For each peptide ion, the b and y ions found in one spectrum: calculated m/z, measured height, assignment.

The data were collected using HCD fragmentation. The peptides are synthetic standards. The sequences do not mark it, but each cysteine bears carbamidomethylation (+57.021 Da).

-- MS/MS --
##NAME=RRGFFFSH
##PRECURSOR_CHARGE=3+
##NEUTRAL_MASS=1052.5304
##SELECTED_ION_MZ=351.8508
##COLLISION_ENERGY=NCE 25
| peak_mz | Height | label |
| ----- | ----- | ----- |
| 156.077 | 100 | y1 |
| 157.108 | 3 | b2++ |
| 185.619 | 3 | b3++ |
| 195.592 | 1 | y3++ |
| 243.109 | 13 | y2 |
| 259.153 | 2 | b4++ |
| 269.126 | 3 | y4++ |
| 313.210 | 1 | b2 |
| 332.688 | 17 | b5++ |
| 342.661 | 1 | y5++ |
| 390.177 | 12 | y3 |
| 406.222 | 38 | b6++ |
| 449.738 | 82 | b7++ |
| 517.299 | 1 | b4 |
| 537.246 | 5 | y4 |
| 664.368 | 2 | b5 |
| 684.314 | 1 | y5 |
| 741.336 | 1 | y6 |
| 811.436 | 3 | b6 |

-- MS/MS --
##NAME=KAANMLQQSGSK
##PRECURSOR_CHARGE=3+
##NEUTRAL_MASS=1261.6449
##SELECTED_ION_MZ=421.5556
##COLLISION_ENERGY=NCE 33
| peak_mz | Height | label |
| ----- | ----- | ----- |
| 147.113 | 94 | y1 |
| 200.139 | 11 | b2 |
| 234.145 | 23 | y2 |
| 271.176 | 7 | b3 |
| 291.166 | 36 | y3 |
| 378.198 | 67 | y4 |
| 379.205 | 15 | b7++ |
| 385.219 | 53 | b4 |
| 506.257 | 35 | y5 |
| 516.260 | 100 | b5 |
| 558.777 | 8 | b11++ |
| 629.344 | 27 | b6 |
| 634.315 | 60 | y6 |
| 747.400 | 12 | y7 |
| 757.403 | 10 | b7 |

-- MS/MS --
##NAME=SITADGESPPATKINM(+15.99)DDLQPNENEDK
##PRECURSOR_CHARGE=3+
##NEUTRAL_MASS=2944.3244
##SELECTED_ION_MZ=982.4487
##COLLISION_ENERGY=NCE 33
| peak_mz | Height | label |
| ----- | ----- | ----- |
| 147.113 | 4 | y1 |
| 201.123 | 36 | b2 |
| 262.140 | 8 | y2 |
| 302.171 | 20 | b3 |
| 391.182 | 3 | y3 |
| 423.185 | 2 | y7++ |
| 505.225 | 15 | y4 |
| 545.257 | 2 | b6 |
| 634.268 | 7 | y5 |
| 748.311 | 7 | y6 |
| 761.331 | 2 | b8 |
| 845.364 | 100 | y7 |
| 909.912 | 2 | y15++ |
| 960.436 | 3 | y16++ |
| 973.422 | 5 | y8 |
| 1044.481 | 6 | y18++ |
| 1086.506 | 9 | y9 |
| 1093.008 | 34 | y19++ |
| 1099.518 | 4 | b21++ |
| 1127.521 | 2 | b12 |
| 1136.524 | 10 | y20++ |
| 1201.533 | 7 | y10 |
| 1229.556 | 3 | y22++ |
| 1287.069 | 3 | y23++ |
| 1316.560 | 3 | y11 |
| 1577.638 | 4 | y13 |

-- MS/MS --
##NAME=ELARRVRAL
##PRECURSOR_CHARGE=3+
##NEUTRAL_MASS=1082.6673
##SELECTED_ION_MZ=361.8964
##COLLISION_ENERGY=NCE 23
| peak_mz | Height | label |
| ----- | ----- | ----- |
| 132.102 | 40 | y1 |
| 307.708 | 47 | y5++ |
| 313.690 | 51 | b5++ |
| 359.240 | 54 | y3 |
| 421.278 | 100 | y7++ |
| 458.309 | 77 | y4 |

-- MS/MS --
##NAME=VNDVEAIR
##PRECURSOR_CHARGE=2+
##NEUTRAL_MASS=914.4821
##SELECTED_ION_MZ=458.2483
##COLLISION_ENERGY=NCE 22
| peak_mz | Height | label |
| ----- | ----- | ----- |
| 175.119 | 7 | y1 |
| 214.119 | 47 | b2 |
| 288.203 | 6 | y2 |
| 294.179 | 1 | y5++ |
| 329.146 | 40 | b3 |
| 351.693 | 1 | y6++ |
| 359.240 | 22 | y3 |
| 408.714 | 12 | y7++ |
| 428.214 | 9 | b4 |
| 488.283 | 95 | y4 |
| 557.257 | 2 | b5 |
| 587.351 | 36 | y5 |
| 628.294 | 1 | b6 |
| 702.378 | 100 | y6 |
| 741.378 | 1 | b7 |
| 816.421 | 44 | y7 |

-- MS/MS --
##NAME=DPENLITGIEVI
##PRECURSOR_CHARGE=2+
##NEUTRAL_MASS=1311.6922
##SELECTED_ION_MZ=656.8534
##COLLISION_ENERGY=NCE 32
| peak_mz | Height | label |
| ----- | ----- | ----- |
| 132.102 | 71 | y1 |
| 213.087 | 6 | b2 |
| 231.170 | 88 | y2 |
| 342.130 | 10 | b3 |
| 360.213 | 6 | y3 |
| 456.173 | 28 | b4 |
| 569.257 | 100 | b5 |
| 631.366 | 3 | y6 |
| 682.341 | 79 | b6 |
| 783.388 | 30 | b7 |
| 840.410 | 86 | b8 |
| 953.494 | 48 | b9 |
| 1082.536 | 42 | b10 |

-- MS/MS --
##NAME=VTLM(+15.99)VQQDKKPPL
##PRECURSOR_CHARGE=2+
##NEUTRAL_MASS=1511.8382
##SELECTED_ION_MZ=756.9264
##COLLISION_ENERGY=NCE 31
| peak_mz | Height | label |
| ----- | ----- | ----- |
| 201.123 | 4 | b2 |
| 229.155 | 20 | y2 |
| 314.207 | 1 | b3 |
| 326.207 | 100 | y3 |
| 454.302 | 7 | y4 |
| 461.243 | 11 | b4 |
| 526.809 | 1 | y9++ |
| 560.311 | 4 | b5 |
| 582.397 | 6 | y5 |
| 600.326 | 6 | y10++ |
| 642.853 | 6 | b11++ |
| 656.868 | 9 | y11++ |
| 688.370 | 2 | b6 |
| 691.379 | 2 | b12++ |
| 697.424 | 2 | y6 |
| 707.392 | 5 | y12++ |
| 816.428 | 2 | b7 |
| 825.483 | 2 | y7 |
| 931.455 | 3 | b8 |
| 953.541 | 5 | y8 |
| 1052.610 | 4 | y9 |
| 1059.550 | 1 | b9 |
| 1187.645 | 21 | b10 |
| 1199.645 | 2 | y10 |

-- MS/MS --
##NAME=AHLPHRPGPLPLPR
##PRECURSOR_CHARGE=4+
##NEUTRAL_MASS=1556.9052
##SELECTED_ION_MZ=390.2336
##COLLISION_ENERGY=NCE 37
| peak_mz | Height | label |
| ----- | ----- | ----- |
| 136.589 | 1 | y2++ |
| 175.119 | 34 | y1 |
| 209.103 | 100 | b2 |
| 210.124 | 1 | b4++ |
| 238.138 | 1 | b6+++ |
| 241.658 | 7 | y4++ |
| 270.489 | 1 | b7+++ |
| 272.172 | 64 | y2 |
| 278.653 | 1 | b5++ |
| 289.496 | 10 | b8+++ |
| 321.847 | 3 | b9+++ |
| 322.187 | 53 | b3 |
| 356.704 | 9 | b6++ |
| 385.256 | 16 | y3 |
| 405.230 | 1 | b7++ |
| 433.741 | 42 | b8++ |
| 482.309 | 72 | y4 |
| 501.814 | 1 | y9++ |
| 538.809 | 2 | b10++ |
| 556.299 | 1 | b5 |
| 570.343 | 1 | y10++ |
| 595.393 | 1 | y5 |
| 618.870 | 1 | y11++ |
| 712.400 | 2 | b6 |
| 846.520 | 1 | y8 |
| 866.474 | 1 | b8 |

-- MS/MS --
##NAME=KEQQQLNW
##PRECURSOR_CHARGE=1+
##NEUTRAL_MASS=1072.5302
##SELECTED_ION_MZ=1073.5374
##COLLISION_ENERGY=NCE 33
| peak_mz | Height | label |
| ----- | ----- | ----- |
| 205.097 | 11 | y1 |
| 258.145 | 36 | b2 |
| 319.140 | 34 | y2 |
| 386.203 | 73 | b3 |
| 432.224 | 7 | y3 |
| 514.262 | 65 | b4 |
| 560.283 | 9 | y4 |
| 642.321 | 69 | b5 |
| 688.341 | 8 | y5 |
| 755.405 | 100 | b6 |
| 816.400 | 7 | y6 |
| 869.448 | 66 | b7 |

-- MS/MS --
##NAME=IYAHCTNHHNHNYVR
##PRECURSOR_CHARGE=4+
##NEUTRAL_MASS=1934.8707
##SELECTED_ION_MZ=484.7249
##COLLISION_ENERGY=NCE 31
| peak_mz | Height | label |
| ----- | ----- | ----- |
| 175.119 | 13 | y1 |
| 274.187 | 3 | y2 |
| 277.155 | 10 | b2 |
| 344.680 | 3 | y5++ |
| 348.192 | 2 | b3 |
| 401.701 | 3 | y6++ |
| 437.251 | 11 | y3 |
| 470.231 | 26 | y7++ |
| 484.550 | 11 | y11+++ |
| 530.236 | 90 | y12+++ |
| 538.760 | 12 | y8++ |
| 551.294 | 17 | y4 |
| 553.915 | 70 | y13+++ |
| 554.904 | 9 | b13+++ |
| 595.782 | 3 | y9++ |
| 608.269 | 100 | y14+++ |
| 646.306 | 18 | y10++ |
| 688.353 | 16 | y5 |
| 726.321 | 63 | y11++ |
| 794.850 | 14 | y12++ |
| 802.395 | 19 | y6 |
| 939.454 | 5 | y7 |

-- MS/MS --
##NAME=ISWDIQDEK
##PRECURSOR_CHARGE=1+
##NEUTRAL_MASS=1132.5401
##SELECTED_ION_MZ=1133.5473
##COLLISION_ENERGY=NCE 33
| peak_mz | Height | label |
| ----- | ----- | ----- |
| 147.113 | 6 | y1 |
| 201.123 | 21 | b2 |
| 276.155 | 21 | y2 |
| 387.203 | 6 | b3 |
| 391.182 | 24 | y3 |
| 502.230 | 100 | b4 |
| 519.241 | 34 | y4 |
| 615.314 | 10 | b5 |
| 632.325 | 39 | y5 |
| 743.372 | 2 | b6 |
| 747.352 | 19 | y6 |
| 858.399 | 4 | b7 |
| 933.431 | 15 | y7 |
| 1020.463 | 13 | y8 |

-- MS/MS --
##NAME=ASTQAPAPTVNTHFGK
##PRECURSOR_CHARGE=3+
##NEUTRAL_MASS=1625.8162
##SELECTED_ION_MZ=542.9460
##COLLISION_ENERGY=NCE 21
| peak_mz | Height | label |
| ----- | ----- | ----- |
| 147.113 | 1 | y1 |
| 159.076 | 7 | b2 |
| 204.134 | 1 | y2 |
| 260.124 | 1 | b3 |
| 351.203 | 1 | y3 |
| 388.183 | 5 | b4 |
| 401.714 | 1 | y7++ |
| 459.220 | 13 | b5 |
| 488.262 | 1 | y4 |
| 500.764 | 23 | y9++ |
| 536.283 | 4 | y10++ |
| 556.273 | 1 | b6 |
| 584.809 | 100 | y11++ |
| 589.309 | 1 | y5 |
| 620.328 | 59 | y12++ |
| 627.310 | 1 | b7 |
| 684.357 | 14 | y13++ |
| 703.352 | 4 | y6 |
| 712.352 | 1 | b14++ |
| 734.881 | 13 | y14++ |
| 778.397 | 2 | y15++ |
| 802.421 | 1 | y7 |
| 825.410 | 1 | b9 |
| 903.468 | 1 | y8 |
| 1000.521 | 4 | y9 |
| 1071.558 | 1 | y10 |
| 1168.611 | 2 | y11 |
| 1239.648 | 1 | y12 |